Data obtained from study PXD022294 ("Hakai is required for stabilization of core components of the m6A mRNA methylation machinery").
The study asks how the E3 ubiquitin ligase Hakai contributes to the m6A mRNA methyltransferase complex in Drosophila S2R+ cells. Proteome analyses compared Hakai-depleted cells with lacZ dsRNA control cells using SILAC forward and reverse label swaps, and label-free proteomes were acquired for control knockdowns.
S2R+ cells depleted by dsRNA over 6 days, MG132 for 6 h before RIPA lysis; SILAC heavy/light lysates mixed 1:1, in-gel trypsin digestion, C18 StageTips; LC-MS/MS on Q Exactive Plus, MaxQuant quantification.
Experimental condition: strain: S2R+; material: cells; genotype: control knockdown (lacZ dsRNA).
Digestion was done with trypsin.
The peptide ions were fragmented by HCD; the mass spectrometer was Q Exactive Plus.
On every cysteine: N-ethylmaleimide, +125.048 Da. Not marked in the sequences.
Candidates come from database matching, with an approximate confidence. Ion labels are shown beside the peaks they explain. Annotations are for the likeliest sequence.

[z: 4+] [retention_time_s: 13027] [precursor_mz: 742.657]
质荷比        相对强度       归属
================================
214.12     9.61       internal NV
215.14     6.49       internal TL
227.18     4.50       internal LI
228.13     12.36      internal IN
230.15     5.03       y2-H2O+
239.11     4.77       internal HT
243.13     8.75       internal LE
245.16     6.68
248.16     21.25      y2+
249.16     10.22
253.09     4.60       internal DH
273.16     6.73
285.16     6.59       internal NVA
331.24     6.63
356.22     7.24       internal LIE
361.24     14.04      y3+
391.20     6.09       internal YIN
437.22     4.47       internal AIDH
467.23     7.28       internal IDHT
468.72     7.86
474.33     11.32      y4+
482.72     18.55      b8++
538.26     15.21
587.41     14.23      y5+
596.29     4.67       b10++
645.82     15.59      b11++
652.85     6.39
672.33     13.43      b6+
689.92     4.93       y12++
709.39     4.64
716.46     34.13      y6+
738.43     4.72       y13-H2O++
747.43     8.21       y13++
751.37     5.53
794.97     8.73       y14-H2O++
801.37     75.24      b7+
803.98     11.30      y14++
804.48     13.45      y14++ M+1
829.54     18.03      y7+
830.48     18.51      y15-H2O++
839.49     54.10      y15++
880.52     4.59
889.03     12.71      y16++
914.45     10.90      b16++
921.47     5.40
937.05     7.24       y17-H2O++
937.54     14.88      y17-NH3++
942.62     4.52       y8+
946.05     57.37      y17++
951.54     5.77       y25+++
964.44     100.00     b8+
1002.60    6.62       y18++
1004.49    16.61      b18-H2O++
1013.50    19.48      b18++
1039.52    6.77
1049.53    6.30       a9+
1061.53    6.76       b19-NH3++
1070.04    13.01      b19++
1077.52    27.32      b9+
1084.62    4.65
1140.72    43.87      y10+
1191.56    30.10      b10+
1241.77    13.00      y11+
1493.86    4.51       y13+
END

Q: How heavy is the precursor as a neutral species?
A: Take the m/z, subtract 1.00728, multiply what remains by 4, and you get 2966.599 Da.

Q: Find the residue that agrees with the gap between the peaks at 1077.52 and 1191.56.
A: The step is 114.04; asparagine (N) has residue mass 114.04 and matches it.

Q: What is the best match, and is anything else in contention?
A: DTDRALEYINVAIDHTPTLIELLITK
ID confidence: 99%
Competing matches: none close

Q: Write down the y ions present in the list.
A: y2, y3, y4, y5, y6, y7, y8, y10, y11, y12, y13, y14, y15, y16, y17, y18 and y25.

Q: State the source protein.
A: N(Alpha)-acetyltransferase 15/16, isoform A (Naa15-16, Q9VWI2), residues 392 to 417.

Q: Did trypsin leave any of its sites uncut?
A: 1 missed: after R4.